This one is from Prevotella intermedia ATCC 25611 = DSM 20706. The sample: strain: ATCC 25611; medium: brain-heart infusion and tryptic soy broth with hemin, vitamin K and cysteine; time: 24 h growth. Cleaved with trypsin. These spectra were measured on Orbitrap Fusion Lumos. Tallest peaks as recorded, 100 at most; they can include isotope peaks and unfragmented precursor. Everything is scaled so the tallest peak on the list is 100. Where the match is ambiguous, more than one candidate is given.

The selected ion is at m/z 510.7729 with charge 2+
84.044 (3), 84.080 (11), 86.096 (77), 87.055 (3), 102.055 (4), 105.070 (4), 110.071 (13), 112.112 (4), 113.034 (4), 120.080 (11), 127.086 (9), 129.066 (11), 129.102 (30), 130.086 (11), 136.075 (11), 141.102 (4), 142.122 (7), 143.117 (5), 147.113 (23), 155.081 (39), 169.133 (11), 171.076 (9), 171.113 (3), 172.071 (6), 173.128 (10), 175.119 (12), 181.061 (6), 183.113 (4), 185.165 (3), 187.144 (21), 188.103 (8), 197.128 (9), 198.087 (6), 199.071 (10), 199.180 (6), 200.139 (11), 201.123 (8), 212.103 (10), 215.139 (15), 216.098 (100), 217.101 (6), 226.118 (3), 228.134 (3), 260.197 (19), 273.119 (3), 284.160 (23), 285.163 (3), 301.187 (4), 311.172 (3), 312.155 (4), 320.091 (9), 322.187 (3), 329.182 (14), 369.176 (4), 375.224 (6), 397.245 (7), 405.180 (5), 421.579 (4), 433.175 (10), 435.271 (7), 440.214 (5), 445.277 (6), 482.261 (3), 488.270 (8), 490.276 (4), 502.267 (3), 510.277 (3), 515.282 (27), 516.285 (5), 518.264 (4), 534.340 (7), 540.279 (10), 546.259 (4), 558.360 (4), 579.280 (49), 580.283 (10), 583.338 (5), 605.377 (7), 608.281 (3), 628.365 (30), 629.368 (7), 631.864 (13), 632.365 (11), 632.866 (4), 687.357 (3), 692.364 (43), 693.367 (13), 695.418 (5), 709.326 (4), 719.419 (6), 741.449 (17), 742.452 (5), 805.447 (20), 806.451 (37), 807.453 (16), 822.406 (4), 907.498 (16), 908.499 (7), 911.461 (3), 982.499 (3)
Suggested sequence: TNILGM[+15.9949]DIK
How sure: confident, 99%
PTMs: oxidation on M6
Calculated monoisotopic mass: 1019.5321 Da
Matched intensity: 52%
Cleavages seen: 6 of 8
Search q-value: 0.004
From protein: Succinate--CoA ligase [ADP-forming] subunit beta (sucC, A0A1P8JJ18)
Taxon: Prevotella intermedia
Cleavage: one end was not made by the enzyme
Explained peaks: 147.113: y1; 260.197: y2; 375.224: y3; 579.280: y5; 692.364: y6; 805.447: y7; 216.098: b2; 329.182: b3; 129.102: y1-H2O; 130.086: y1-NH3; 515.282: y5-CH4SO; 628.365: y6-CH4SO; 741.449: y7-CH4SO; 198.087: b2-H2O; 199.071: b2-NH3; 311.172: b3-H2O; 312.155: b3-NH3; 482.261: b5-NH3; 188.103: a2; 301.187: a3; 320.091: int GM[+15.9949]D; 433.175: int LGM[+15.9949]D; 84.080: imm. K-NH3; 86.096: imm. L/I; 87.055: imm. N; 217.101: b2 iso1; 516.285: y5-CH4SO iso1; 580.283: y5 iso1; 629.368: y6-CH4SO iso1; 693.367: y6 iso1; 742.452: y7-CH4SO iso1